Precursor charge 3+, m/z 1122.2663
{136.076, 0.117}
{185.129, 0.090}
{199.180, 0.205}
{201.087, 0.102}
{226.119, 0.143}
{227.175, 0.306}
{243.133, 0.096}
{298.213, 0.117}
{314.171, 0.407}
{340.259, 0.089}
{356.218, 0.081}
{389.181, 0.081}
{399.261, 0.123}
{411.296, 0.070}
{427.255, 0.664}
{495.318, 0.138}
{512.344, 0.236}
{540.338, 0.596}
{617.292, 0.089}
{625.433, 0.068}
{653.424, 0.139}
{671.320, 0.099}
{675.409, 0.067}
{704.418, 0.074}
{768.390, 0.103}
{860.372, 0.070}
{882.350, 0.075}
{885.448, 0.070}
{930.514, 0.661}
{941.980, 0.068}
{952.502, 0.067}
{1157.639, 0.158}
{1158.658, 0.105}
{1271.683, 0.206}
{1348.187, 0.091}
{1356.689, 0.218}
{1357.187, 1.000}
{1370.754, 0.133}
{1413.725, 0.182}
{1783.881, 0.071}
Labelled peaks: immonium Y 136.076; internal LA 185.129; a2 199.180; internal AE 201.087; internal PQ 226.119; b2 227.175; internal EL 243.133; b3 298.213; internal LAE 314.171; internal ELL 356.218; internal PQY 389.181; a4 399.261; b4 427.255; a5 512.344; b5 540.338; internal PQYLD 617.292; b6 653.424; internal PETTEL 671.320; y6 704.418; y8 930.514; y11 1157.639; y12 1271.683; y24-NH3++ 1348.187; y24++ 1356.689; y13 1370.754
Top candidate: ILAELLPQYLDQDLYAIVNGGIPETTELLK, carrying a sodium ion in place of a proton (+21.982 Da) at an undetermined site
Chance of being right: 0.40
Neutral mass: 3363.777 Da

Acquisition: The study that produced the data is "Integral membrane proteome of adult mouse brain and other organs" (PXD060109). The analysed material came from Mus musculus. Experimental condition: genotype: wild type; material: intestine; extract: integral membrane fraction (carbonate-extracted); time: adult. For digestion, trypsin was used.